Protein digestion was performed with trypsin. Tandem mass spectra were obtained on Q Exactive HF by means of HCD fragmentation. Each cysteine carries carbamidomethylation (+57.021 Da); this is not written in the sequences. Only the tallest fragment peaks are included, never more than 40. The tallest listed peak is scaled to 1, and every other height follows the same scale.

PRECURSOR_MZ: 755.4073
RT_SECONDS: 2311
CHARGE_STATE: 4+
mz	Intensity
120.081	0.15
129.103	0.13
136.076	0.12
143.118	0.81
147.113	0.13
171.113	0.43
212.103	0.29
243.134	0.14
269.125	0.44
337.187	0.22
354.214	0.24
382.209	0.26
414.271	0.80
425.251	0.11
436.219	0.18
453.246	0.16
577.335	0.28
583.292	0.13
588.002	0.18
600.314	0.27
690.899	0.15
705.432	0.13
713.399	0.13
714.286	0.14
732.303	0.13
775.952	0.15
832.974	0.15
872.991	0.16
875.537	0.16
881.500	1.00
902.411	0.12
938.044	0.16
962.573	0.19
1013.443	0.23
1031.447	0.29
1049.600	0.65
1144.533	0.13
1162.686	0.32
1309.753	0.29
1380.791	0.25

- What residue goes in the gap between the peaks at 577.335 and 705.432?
  The separation is 128.097, consistent with lysine (K) at residue mass 128.095.

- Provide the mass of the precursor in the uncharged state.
  3017.600 Da, calculated as (m/z − 1.00728) × 4.

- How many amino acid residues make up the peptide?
  Residue count: 29.

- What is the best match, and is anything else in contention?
  GIETGSEDLEILPNGLAFISSGLKYPGIK
Assignment confidence: 99%

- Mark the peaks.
  y1 147.113
y4 414.271
y5 577.335
y6 705.432
y8 875.537
y9 962.573
y10 1049.600
y11 1162.686
y12 1309.753
y13 1380.791
y13²⁺ 690.899
y15²⁺ 775.952
y16²⁺ 832.974
y17²⁺ 881.500
y17³⁺ 588.002
y18²⁺ 938.044
b2 171.113
b9 902.411
b10 1031.447
b11 1144.533
y1-H2O 129.103
y17-NH3²⁺ 872.991
b10-H2O 1013.443
a2 143.118
int PN 212.103
int IE 243.134
int PNG 269.125
int LPNG 382.209
int PNGLA 453.246
int PNGLAF 600.314
imm. F 120.081
imm. Y 136.076

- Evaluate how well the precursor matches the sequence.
  The calculated m/z comes out at 755.4063, for an error of +1.3 ppm.

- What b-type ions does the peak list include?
  b2, b9, b10 and b11.